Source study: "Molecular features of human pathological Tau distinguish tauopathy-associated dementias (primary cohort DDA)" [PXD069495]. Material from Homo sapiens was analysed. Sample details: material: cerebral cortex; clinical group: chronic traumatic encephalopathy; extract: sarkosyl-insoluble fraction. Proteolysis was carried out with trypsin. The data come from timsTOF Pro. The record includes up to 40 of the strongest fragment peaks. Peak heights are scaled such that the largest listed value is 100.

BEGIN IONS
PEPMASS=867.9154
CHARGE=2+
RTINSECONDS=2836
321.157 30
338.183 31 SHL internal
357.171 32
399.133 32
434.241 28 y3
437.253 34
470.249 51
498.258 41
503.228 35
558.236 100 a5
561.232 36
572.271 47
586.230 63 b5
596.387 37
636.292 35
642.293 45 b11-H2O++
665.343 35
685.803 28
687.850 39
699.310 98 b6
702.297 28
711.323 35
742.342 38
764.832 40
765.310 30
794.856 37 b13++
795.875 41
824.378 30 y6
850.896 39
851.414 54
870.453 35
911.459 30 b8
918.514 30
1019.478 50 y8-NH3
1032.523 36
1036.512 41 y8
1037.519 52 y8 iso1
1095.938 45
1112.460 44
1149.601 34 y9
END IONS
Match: MTESHLLVTC[+71.0371]DC[+71.0371]LK
P(correct): 0.90
Other contenders: n/a
Formula: C72H123N19O24S3; Calculated mass: 1733.8150 Da; Precursor error: +0.7 ppm; Matched intensity: 39%; Bond coverage: 5 of 13; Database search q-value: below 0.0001; Species: Homo sapiens; Neutral mass: 1733.816 Da